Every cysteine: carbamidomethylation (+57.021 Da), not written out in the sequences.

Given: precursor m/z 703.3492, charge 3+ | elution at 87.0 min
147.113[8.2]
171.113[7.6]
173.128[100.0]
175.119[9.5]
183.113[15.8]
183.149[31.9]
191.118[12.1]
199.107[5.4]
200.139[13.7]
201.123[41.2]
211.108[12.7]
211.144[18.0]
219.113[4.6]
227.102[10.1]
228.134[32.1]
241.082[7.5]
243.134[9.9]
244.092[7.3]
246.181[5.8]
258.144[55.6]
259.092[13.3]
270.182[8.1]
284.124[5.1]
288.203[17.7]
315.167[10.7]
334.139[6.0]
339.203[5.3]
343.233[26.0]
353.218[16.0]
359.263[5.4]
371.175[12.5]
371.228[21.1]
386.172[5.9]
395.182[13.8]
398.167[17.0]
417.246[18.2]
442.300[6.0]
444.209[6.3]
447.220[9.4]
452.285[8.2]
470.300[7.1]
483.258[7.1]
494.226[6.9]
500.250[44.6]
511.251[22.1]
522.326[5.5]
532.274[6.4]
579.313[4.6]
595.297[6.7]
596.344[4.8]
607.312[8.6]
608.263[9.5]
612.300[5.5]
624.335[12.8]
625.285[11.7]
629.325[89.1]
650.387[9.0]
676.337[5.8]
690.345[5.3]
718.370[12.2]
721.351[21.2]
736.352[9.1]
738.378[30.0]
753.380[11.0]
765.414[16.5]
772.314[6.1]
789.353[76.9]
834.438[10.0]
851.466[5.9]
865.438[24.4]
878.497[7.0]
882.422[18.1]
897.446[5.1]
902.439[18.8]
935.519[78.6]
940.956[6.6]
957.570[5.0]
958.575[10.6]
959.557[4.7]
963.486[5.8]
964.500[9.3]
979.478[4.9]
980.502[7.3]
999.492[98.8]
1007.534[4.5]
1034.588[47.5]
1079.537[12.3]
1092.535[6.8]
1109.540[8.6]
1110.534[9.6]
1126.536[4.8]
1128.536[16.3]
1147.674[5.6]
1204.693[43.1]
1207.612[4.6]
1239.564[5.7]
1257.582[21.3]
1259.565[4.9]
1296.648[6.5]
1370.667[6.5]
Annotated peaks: y1 +R (175.119) | y2 +L (288.203) | y3 +E (417.246) | y4 +D (532.274) | y5 +P (629.325) | y5(2+) (315.167) | y6 +C (789.353) | y6(2+) (395.182) | y7 +I (902.439) | y8 +P (999.492) | y8(2+) (500.250) | y9 +E (1128.536) | y10 +E (1257.582) | y11 +L (1370.667) | y16(2+) (940.956) | b2 +LN (228.134) | b5 +PEG (511.251) | b7 +NL (738.378) | b8 +L (851.466) | b9 +E (980.502) | b10 +E (1109.540) | y5-17 (612.300) | y6-18(2+) (386.172) | y9-18 (1110.534) | y10-18 (1239.564) | b2-17 (211.108) | b5-17 (494.226) | b6-17 (608.263) | b7-17 (721.351) | b8-17 (834.438) | b9-17 (963.486) | a2 (200.139) | a5 (483.258) | int. PI-28 (183.149) | int. PE-28 (199.107) | int. PI (211.144) | int. PE (227.102) | int. EE-18 (241.082) | int. LE (243.134) | int. EE (259.092) | int. PEG (284.124) | int. PIC (371.175) | int. NPEG (398.167) | int. PEGNLL (624.335)
Candidate sequences:
* LNPEGNLLEEPICPDELR, 99%
PTMs: only the fixed ones | Elemental formula: C90H146N24O32S | Theoretical neutral mass: 2107.0256 Da | Precursor error: +0.1 ppm | Cleavages seen: 13 of 17 | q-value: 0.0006 | Protein match: Arginine deiminase (GL50803_00112103, E2RU36) | Location: 40-57 | Species: Giardia intestinalis | Observed mass: 2107.026 Da | Peptide ends: one end was not made by the enzyme

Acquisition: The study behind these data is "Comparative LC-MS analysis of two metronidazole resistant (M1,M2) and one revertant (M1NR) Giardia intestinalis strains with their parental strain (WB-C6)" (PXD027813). Sampled organism(s): Giardia lamblia ATCC 50803. Trophozoites grown to 80% confluence in TYI-S-33, PBS-washed pellets lysed in octyl glucopyranoside/6 M urea, reduced, alkylated, on-filter trypsin digest; label-free 150 min C18 reversed-phase gradient on Q Exactive Plus Orbitrap. Digested with trypsin. Instrument: Q Exactive Plus, HCD.